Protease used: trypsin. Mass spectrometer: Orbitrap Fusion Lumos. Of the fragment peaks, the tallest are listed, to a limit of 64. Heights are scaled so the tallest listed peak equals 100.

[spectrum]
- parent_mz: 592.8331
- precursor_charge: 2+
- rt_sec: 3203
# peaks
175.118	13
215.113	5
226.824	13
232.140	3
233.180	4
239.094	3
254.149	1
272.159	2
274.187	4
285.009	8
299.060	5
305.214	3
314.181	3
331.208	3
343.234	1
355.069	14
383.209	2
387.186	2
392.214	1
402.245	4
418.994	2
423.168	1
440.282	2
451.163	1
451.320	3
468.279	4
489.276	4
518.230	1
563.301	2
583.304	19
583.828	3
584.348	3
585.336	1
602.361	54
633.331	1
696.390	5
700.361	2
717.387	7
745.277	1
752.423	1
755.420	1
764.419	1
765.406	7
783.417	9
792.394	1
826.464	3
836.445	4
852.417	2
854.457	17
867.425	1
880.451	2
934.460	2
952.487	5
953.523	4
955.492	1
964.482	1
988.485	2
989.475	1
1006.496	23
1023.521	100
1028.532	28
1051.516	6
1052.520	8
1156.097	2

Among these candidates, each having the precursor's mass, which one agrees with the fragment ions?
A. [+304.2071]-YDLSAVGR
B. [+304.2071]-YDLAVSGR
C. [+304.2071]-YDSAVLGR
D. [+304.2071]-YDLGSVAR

A

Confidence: very high, 99%
Fragment matches: {"602.361": "y(6)", "583.304": "b(2)", "854.457": "b(5)", "175.118": "y(1)", "783.417": "b(4)", "717.387": "y(7)", "765.406": "b(4)-H2O", "696.390": "b(3)", "215.113": "y(2)-NH3", "953.523": "b(6)", "836.445": "b(5)-H2O", "489.276": "y(5)", "402.245": "y(4)", "468.279": "b(1)", "232.140": "y(2)", "331.208": "y(3)", "305.214": "intact tag", "583.828": "precursor-H2O++", "826.464": "a(5)", "314.181": "y(3)-NH3", "584.348": "y(6)-H2O", "700.361": "y(7)-NH3", "440.282": "a(1)", "387.186": "int(DLSA)", "272.159": "int(LSA)", "755.420": "a(4)", "254.149": "int(LSA-H2O)", "585.336": "y(6)-NH3"}